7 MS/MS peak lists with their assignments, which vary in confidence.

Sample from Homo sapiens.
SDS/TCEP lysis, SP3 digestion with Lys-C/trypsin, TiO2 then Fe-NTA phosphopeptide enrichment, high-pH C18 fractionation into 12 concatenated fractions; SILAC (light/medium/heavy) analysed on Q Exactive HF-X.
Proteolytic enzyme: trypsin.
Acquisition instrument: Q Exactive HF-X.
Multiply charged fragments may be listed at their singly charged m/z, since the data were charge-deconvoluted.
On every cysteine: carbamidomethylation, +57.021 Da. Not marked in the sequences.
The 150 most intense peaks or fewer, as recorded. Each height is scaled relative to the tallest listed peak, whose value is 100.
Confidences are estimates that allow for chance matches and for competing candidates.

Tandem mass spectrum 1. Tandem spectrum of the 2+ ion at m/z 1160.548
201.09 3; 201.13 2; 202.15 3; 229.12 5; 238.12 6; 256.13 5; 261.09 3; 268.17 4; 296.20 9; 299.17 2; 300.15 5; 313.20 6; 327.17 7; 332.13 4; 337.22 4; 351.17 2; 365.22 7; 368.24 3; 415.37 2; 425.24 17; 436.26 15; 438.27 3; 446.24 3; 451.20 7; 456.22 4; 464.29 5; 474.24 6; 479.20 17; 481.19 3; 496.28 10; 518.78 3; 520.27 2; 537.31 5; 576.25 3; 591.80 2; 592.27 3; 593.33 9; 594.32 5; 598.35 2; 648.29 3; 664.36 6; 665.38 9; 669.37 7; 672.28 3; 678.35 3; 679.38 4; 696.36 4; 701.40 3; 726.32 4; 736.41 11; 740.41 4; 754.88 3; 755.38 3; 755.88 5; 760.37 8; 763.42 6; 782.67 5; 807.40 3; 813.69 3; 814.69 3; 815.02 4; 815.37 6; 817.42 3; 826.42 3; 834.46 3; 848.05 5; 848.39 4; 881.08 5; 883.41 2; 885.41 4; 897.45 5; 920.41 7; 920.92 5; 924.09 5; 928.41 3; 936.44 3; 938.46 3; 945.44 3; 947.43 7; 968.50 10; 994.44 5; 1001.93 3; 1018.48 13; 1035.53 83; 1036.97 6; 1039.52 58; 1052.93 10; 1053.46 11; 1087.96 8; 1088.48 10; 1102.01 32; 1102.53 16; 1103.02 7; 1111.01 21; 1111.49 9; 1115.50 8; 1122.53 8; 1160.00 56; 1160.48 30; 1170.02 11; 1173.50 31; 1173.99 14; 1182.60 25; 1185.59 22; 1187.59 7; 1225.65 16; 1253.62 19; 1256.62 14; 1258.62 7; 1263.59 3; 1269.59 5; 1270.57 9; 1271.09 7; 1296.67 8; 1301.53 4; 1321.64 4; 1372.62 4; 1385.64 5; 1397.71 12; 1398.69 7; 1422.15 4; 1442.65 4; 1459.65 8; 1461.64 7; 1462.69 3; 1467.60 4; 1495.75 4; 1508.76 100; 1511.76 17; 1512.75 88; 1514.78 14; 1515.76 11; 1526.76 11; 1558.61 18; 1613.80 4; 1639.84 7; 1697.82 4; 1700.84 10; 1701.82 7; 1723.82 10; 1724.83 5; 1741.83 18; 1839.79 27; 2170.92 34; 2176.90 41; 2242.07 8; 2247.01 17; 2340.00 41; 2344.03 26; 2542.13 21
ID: T[Phospho]DTSPVLETAGTVAAM[Oxidation]AATPSAR[Label:13C(6)]
ID confidence: low
Runners-up: TDTS[Phospho]PVLETAGTVAAM[Oxidation]AATPSAR[Label:13C(6)] (low); TDT[Phospho]SPVLETAGTVAAM[Oxidation]AATPSAR[Label:13C(6)] (very low)
Protein: Pseudouridylate synthase TRUB1 (TRUB1, Q8WWH5)
Protein positions: 16-38
Peak annotations (first sequence):
| m/z | ion |
|---|---|
| 436.26 | y4 |
| 537.31 | y5 |
| 679.38 | y7 |
| 696.36 | b7-H3PO4 |
| 754.88 | y16-H2O 2+ |
| 755.38 | y16-NH3 2+ |
| 755.88 | y16-NH3 2+ iso1 |
| 826.42 | y8 |
| 897.45 | y9 |
| 968.50 | y10 |
| 1225.65 | y13 |
| 1296.67 | y14 |
| 1397.71 | y15 |
| 1508.76 | y16-H2O |
| 1526.76 | y16 |
| 1639.84 | y17 |

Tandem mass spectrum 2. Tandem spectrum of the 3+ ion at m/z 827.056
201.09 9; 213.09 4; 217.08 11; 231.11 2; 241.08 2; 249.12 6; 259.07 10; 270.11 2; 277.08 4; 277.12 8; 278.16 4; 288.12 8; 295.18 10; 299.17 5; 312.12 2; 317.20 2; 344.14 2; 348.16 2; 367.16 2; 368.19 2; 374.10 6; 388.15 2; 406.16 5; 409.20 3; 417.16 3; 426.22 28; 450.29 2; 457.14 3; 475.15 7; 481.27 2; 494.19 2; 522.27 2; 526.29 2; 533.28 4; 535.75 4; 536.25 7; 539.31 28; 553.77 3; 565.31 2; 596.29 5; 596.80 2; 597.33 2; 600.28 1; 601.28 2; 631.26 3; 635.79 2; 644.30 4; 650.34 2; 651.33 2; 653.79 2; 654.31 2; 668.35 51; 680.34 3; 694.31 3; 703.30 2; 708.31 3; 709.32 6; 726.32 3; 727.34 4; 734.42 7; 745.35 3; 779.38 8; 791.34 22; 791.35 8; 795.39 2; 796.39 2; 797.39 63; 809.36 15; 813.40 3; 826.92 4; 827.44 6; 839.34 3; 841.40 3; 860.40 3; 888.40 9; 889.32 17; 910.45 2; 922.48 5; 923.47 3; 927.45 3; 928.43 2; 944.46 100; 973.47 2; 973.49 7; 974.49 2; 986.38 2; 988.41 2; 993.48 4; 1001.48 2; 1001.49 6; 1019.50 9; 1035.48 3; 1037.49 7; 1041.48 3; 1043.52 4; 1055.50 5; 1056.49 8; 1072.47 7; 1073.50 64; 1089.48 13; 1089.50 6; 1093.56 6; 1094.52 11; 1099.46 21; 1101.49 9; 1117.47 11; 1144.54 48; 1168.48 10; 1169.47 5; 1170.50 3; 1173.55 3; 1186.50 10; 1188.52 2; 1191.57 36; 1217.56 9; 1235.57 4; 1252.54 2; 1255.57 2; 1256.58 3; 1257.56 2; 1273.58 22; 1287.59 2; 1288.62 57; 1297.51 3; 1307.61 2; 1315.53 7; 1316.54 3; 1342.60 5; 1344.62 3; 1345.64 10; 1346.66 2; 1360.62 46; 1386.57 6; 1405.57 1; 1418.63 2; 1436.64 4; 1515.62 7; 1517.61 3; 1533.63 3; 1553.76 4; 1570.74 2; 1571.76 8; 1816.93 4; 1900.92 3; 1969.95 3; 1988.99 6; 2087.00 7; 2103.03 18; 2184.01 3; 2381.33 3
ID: GIQLS[Phospho]PGVGSSAGPPGDLEDDEGLK[Label:2H(4)]
ID confidence: fairly high
Runners-up: none
Explained intensity: 16%
Cleavages seen: 10 of 24
Protein: GRB10-interacting GYF protein 1 (GIGYF1, O75420)
Protein positions: 402-426
Peak annotations:
| m/z | ion |
|---|---|
| 299.17 | b3 |
| 450.29 | y4 |
| 481.27 | b5-H3PO4 |
| 565.31 | y5 |
| 596.29 | y11 2+ |
| 680.34 | y6 |
| 734.42 | b8-H3PO4 |
| 922.48 | y8 |
| 1019.50 | y9-H2O |
| 1037.49 | y9 |
| 1093.56 | b13-H3PO4 |
| 1094.52 | y10 |
| 1117.47 | b12-NH3 |
| 1173.55 | b13-H2O |
| 1191.57 | y11 |
| 1288.62 | b14 |
| 1345.64 | y13 |
| 1346.66 | y13 iso1 |
| 1900.92 | y20 |
| 1969.95 | y21-H3PO4 |

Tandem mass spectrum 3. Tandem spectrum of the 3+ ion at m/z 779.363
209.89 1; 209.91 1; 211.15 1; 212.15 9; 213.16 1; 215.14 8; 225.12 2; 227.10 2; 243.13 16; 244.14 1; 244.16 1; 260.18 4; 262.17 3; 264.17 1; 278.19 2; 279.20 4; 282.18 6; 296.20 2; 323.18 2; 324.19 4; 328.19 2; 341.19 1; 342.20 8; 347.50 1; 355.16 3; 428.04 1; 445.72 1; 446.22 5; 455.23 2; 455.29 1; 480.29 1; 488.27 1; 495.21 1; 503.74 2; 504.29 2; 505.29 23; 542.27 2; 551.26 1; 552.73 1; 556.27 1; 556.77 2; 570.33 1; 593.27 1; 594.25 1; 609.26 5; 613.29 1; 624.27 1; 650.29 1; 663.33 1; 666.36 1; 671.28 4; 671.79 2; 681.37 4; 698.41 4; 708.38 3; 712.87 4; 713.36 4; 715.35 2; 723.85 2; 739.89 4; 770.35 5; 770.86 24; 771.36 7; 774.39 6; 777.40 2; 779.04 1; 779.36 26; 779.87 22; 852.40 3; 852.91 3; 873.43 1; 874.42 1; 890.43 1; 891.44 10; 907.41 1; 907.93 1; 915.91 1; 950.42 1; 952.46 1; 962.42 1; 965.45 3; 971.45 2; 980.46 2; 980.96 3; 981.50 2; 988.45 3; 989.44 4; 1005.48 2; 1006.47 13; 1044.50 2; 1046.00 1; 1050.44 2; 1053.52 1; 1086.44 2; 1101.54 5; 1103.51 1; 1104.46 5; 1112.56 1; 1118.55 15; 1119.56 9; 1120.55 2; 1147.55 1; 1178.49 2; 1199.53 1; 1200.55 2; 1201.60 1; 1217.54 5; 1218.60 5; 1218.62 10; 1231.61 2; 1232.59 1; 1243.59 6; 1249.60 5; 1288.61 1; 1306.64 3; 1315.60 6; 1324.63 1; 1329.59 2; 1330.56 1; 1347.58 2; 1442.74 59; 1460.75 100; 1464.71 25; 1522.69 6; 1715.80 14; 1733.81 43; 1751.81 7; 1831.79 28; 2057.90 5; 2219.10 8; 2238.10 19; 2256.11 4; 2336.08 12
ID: IPSEEASQM[Oxidation]DLLDGPGAER[Label:13C(6)]S[Phospho]K[Label:2H(4)]
ID confidence: low
Runners-up: none
Peak annotations:
| m/z | ion |
|---|---|
| 211.15 | b2 |
| 446.22 | y8 2+ |
| 503.74 | y9 2+ |
| 556.27 | b5 |
| 663.33 | y5-NH3 |
| 873.43 | y8-H2O |
| 874.42 | y8-NH3 |
| 891.44 | y8 |
| 988.45 | y9-H2O |
| 989.44 | b9 |
| 1006.47 | y9 |
| 1044.50 | b20-H3PO4 2+ |
| 1086.44 | b10-H2O |
| 1101.54 | y10-H2O |
| 1103.51 | y20-NH3 2+ |
| 1104.46 | b10 |
| 1199.53 | b11-H2O |
| 1217.54 | b11 |
| 2336.08 | prec |

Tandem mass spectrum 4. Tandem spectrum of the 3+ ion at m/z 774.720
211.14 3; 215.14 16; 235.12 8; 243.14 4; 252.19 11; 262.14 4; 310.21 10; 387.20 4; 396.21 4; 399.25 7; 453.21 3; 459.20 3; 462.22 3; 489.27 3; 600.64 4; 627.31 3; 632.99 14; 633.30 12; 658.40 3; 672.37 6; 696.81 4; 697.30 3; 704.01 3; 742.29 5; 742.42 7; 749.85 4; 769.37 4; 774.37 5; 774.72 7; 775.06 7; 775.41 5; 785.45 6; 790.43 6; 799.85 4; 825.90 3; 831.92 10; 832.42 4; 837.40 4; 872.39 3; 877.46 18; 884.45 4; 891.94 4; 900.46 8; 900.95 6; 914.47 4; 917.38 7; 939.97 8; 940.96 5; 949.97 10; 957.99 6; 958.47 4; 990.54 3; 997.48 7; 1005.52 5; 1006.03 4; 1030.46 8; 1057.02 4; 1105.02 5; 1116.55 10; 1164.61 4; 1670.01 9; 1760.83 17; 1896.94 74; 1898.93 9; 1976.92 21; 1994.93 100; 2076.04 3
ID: LTLPHSIR[Label:13C(6)]S[Phospho]DSEDICLFTK[Label:2H(4)]
ID confidence: medium
Runners-up: LTLPHS[Phospho]IR[Label:13C(6)]SDSEDICLFTK[Label:2H(4)] (very low); LTLPHSIR[Label:13C(6)]SDS[Phospho]EDICLFTK[Label:2H(4)] (very low)
Protein: Ribosomal L1 domain-containing protein 1 (RSL1D1, O76021)
Protein positions: 82-100
Peak annotations (first sequence):
| m/z | ion |
|---|---|
| 211.14 | int LP |
| 215.14 | b2 |
| 235.12 | int PH |
| 252.19 | y2 |
| 310.21 | b3-H2O |
| 399.25 | y3 |
| 672.37 | y5 |
| 769.37 | b13 2+ |
| 774.72 | prec 3+ |
| 785.45 | y6 |
| 825.90 | b14 2+ |
| 831.92 | y14-H3PO4 2+ |
| 832.42 | y14-H3PO4 2+ iso1 |
| 837.40 | y13 2+ |
| 872.39 | y14-NH3 2+ |
| 900.46 | y7 |
| 1005.52 | y17-H3PO4 2+ |
| 1105.02 | y18 2+ |
| 1116.55 | y9 |
| 1760.83 | y14 |
| 1896.94 | y16-H3PO4 |
| 1976.92 | y16-H2O |
| 1994.93 | y16 |

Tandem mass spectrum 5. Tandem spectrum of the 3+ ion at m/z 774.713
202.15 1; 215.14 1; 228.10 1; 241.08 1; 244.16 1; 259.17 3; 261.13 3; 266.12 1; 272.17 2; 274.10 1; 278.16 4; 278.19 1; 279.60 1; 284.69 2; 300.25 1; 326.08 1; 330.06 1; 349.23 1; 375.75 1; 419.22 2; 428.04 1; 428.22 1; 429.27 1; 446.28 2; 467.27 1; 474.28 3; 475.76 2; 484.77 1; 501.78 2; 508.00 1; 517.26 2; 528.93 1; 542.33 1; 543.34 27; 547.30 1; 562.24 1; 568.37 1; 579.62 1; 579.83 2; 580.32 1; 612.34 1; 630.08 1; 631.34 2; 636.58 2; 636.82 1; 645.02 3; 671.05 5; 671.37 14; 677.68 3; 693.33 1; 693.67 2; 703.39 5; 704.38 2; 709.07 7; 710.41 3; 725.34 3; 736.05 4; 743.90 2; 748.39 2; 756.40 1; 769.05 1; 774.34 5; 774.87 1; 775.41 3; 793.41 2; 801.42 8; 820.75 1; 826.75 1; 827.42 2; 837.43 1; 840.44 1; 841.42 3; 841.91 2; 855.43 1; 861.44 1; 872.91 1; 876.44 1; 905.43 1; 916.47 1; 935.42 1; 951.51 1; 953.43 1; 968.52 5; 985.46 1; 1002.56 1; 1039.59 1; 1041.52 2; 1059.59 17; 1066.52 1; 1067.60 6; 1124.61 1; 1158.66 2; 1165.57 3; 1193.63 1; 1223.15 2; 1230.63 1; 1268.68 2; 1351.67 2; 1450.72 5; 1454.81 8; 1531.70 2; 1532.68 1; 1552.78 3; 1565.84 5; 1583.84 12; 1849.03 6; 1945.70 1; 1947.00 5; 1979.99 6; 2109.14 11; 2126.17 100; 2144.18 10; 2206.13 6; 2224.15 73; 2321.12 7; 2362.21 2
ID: DR[Label:13C(6)]PVSQPS[Phospho]LVGS[Phospho]K[Label:2H(4)]EEPPPAR[Label:13C(6)]
ID confidence: medium
Runners-up: DR[Label:13C(6)]PVS[Phospho]QPSLVGS[Phospho]K[Label:2H(4)]EEPPPAR[Label:13C(6)] (very low)
Protein: Serine/threonine-protein kinase WNK1 (WNK1, Q9H4A3)
Protein positions: 163-182
Peak annotations (first sequence):
| m/z | ion |
|---|---|
| 261.13 | b2-NH3 |
| 272.17 | y5 2+ |
| 278.16 | b2 |
| 349.23 | y3 |
| 428.22 | b8-H3PO4 2+ |
| 446.28 | y4 |
| 467.27 | y8 2+ |
| 474.28 | b4 |
| 484.77 | b9-H3PO4 2+ |
| 501.78 | y9-H3PO4 2+ |
| 543.34 | y5 |
| 579.83 | y11-H3PO4 2+ |
| 769.05 | prec-NH3 3+ |
| 801.42 | y7 |
| 841.42 | b15-H3PO4 2+ |
| 855.43 | b8-H3PO4 |
| 872.91 | y15-NH3 2+ |
| 935.42 | b8-H2O |
| 953.43 | b8 |
| 968.52 | b9-H3PO4 |
| 1002.56 | y9-H3PO4 |
| 1059.59 | y10-H3PO4 |
| 1066.52 | b9 |
| 1067.60 | b10-H3PO4 |
| 1124.61 | b11-H3PO4 |
| 1158.66 | y11-H3PO4 |
| 1165.57 | b10 |
| 1552.78 | b14-H3PO4 |
| 1947.00 | y18-H3PO4 |
| 2109.14 | y19-H3PO4 |

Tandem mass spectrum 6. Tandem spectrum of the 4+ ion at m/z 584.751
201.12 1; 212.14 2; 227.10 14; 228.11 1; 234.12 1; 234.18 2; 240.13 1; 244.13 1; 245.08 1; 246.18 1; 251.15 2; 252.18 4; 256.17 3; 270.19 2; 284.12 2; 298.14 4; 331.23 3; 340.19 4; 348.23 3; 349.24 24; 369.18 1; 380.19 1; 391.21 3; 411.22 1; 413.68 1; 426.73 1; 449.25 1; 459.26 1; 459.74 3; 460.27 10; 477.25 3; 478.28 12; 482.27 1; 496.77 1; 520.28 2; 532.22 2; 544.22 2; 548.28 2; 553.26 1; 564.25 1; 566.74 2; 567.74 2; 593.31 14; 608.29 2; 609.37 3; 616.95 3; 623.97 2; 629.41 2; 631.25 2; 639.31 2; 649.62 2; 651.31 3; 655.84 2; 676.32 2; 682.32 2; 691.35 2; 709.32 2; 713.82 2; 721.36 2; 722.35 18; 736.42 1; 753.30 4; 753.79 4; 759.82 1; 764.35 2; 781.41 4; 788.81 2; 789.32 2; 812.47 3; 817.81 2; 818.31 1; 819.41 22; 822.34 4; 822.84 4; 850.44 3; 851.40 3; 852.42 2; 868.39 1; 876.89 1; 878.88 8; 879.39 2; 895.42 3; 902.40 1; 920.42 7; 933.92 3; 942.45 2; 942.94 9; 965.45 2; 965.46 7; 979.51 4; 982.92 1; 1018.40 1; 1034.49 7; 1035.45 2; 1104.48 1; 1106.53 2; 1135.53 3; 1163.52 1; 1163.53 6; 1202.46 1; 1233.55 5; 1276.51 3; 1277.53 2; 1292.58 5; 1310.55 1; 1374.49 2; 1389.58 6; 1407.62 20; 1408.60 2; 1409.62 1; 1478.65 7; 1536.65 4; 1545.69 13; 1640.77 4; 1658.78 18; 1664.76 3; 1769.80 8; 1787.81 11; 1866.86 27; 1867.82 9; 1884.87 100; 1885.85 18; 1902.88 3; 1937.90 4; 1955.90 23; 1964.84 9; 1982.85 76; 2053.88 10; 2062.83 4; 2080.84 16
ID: IAAPELHK[Label:2H(4)]GDS[Phospho]DS[Phospho]EEDEPTK[Label:2H(4)]
ID confidence: high
Runners-up: none
Explained intensity: 32%
Cleavages seen: 9 of 19
Protein: Proline-rich protein PRCC (PRCC, Q92733)
Protein positions: 147-166
Peak annotations:
| m/z | ion |
|---|---|
| 234.18 | y2-H2O |
| 240.13 | int AAP |
| 252.18 | y2 |
| 256.17 | b3 |
| 298.14 | int APE |
| 331.23 | y3-H2O |
| 340.19 | int PEL |
| 349.24 | y3 |
| 369.18 | int AAPE |
| 380.19 | int ELH |
| 411.22 | int APEL |
| 460.27 | y4-H2O |
| 477.25 | int PELH |
| 478.28 | y4 |
| 482.27 | b5 |
| 593.31 | y5 |
| 609.37 | int PELHK[Label:2H(4)] |
| 722.35 | y6 |
| 822.34 | y14-H3PO4 2+ |
| 851.40 | y7 |
| 878.88 | y15-H3PO4 2+ |
| 920.42 | y8-H3PO4 |
| 1018.40 | y8 |
| 1035.45 | y9-H3PO4 |
| 1374.49 | y12-H3PO4 |
| 1982.85 | y17-H3PO4 |
| 2053.88 | y18-H3PO4 |
| 2062.83 | y17-H2O |
| 2080.84 | y17 |

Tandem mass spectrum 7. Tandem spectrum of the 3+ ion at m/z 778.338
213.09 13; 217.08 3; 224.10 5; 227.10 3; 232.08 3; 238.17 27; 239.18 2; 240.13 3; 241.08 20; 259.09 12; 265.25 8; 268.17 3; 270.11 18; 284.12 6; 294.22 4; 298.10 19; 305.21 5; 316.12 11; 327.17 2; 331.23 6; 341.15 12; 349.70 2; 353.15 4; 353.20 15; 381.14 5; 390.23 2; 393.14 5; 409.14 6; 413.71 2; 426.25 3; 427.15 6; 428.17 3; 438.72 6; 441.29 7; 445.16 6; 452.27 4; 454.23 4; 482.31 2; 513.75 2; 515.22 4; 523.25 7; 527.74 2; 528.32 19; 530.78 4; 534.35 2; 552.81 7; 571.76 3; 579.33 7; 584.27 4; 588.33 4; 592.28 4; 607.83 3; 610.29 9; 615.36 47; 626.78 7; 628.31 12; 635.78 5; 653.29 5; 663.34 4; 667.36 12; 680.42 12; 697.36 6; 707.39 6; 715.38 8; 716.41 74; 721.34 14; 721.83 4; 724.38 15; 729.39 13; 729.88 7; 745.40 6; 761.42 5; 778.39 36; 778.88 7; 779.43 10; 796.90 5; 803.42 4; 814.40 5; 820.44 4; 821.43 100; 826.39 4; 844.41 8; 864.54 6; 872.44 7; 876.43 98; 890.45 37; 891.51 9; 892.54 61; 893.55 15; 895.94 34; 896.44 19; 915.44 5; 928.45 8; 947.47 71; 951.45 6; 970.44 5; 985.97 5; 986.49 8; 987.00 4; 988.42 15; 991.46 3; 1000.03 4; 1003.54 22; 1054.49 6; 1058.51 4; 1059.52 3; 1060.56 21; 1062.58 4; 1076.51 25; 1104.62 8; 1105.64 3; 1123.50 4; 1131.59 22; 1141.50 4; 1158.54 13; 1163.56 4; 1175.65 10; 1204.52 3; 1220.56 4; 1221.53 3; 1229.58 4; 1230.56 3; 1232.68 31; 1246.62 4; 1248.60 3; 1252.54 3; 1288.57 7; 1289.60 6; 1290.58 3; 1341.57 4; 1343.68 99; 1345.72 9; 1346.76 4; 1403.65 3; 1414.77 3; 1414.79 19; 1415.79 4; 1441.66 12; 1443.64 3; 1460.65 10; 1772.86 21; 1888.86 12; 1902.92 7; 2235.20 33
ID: EGEEPTK[Label:2H(4)]GNS[Phospho]GSEACTSSFLR[Label:13C(6)]
ID confidence: fairly high
Runners-up: none
Explained intensity: 30%
Cleavages seen: 12 of 20
Protein: Zinc finger protein 106 (ZNF106, Q9H2Y7)
Protein positions: 1293-1313
Peak annotations:
| m/z | ion |
|---|---|
| 294.22 | y2 |
| 298.10 | b3-H2O |
| 316.12 | b3 |
| 331.23 | int PTK[Label:2H(4)] |
| 349.70 | y6-H2O 2+ |
| 427.15 | b4-H2O |
| 438.72 | y7 2+ |
| 441.29 | y3 |
| 445.16 | b4 |
| 528.32 | y4 |
| 615.36 | y5 |
| 716.41 | y6 |
| 796.90 | y15-H3PO4 2+ |
| 814.40 | b8-H2O |
| 876.43 | y7 |
| 895.94 | y17-H3PO4 2+ |
| 928.45 | b9-H2O |
| 947.47 | y8 |
| 1058.51 | y9-H2O |
| 1076.51 | y9 |
| 1163.56 | y10 |
| 1220.56 | y11 |
| 1288.57 | b13-H3PO4 |
| 1289.60 | y12-H3PO4 |
| 1403.65 | y13-H3PO4 |
| 1460.65 | y14-H3PO4 |
| 1888.86 | y17 |